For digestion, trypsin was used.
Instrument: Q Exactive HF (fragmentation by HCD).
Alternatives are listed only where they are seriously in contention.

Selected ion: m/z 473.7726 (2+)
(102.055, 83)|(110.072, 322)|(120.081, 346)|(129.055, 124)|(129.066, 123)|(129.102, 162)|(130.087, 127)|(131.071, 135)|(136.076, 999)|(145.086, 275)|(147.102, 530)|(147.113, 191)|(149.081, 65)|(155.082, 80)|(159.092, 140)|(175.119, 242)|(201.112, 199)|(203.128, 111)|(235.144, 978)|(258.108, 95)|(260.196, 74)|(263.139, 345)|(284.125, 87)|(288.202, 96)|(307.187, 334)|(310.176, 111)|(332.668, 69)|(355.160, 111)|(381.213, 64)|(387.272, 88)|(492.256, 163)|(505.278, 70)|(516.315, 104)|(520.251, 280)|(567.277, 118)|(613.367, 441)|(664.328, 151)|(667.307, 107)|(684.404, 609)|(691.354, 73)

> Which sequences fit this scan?
YVAPEVLR
Estimated probability: 99%

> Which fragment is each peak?
175.119 [y1], 288.202 [y2], 387.272 [y3], 516.315 [y4], 613.367 [y5], 307.187 [y5++], 684.404 [y6], 263.139 [b2], 235.144 [a2], 102.055 [imm E], 136.076 [imm Y]